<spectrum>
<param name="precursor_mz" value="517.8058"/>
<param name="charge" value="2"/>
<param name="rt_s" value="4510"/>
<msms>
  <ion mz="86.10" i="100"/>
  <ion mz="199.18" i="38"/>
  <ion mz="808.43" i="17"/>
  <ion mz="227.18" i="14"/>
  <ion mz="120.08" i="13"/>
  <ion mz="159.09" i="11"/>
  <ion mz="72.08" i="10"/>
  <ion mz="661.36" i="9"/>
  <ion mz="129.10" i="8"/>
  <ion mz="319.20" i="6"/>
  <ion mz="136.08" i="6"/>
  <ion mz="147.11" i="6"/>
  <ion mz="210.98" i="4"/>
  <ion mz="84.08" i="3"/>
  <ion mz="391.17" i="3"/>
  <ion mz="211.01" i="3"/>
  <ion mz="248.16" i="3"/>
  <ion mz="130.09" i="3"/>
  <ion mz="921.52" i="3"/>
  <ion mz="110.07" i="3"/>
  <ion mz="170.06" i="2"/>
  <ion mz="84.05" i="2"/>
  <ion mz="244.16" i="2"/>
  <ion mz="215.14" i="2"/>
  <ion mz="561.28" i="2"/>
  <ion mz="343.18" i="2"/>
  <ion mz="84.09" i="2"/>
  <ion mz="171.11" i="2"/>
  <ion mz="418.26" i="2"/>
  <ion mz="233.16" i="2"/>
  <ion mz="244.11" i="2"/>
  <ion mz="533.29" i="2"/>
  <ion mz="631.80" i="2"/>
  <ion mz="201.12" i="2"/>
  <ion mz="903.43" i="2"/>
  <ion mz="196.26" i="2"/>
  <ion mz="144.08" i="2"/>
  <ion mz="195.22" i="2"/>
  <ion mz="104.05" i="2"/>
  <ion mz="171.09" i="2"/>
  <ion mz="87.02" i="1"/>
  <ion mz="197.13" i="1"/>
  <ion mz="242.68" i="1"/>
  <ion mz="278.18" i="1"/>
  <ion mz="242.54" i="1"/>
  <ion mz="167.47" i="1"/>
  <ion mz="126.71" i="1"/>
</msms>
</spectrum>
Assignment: ILFGWVATK
Conf.: 0.99
Other contenders: none
Calculated mass: 1033.5961 Da
Precursor error: +1.0 ppm
Intensity explained: 83%
Cleavages seen: 7 of 8
Neutral mass: 1033.597 Da
Residues whose order the peaks leave open: G4-W5
Peak identities:
72.08 imm V
84.08 imm K-NH3
86.10 imm L/I
120.08 imm F
129.10 y1-H2O
130.09 y1-NH3
147.11 y1
159.09 imm W
171.11 internal-VA
199.18 a2
201.12 y4-NH3^2
227.18 b2
244.11 internal-GW
248.16 y2
319.20 y3
343.18 internal-GWV
391.17 internal-FGW
418.26 y4
661.36 y6
808.43 y7
921.52 y8

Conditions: Conditions of this sample: organism: human gut metagenome; material: feces; clinical group: healthy; extract: protein fraction from sequential DNA/RNA/protein extraction, in-gel tryptic digest. The protease used was trypsin. Measured on Q Exactive HF.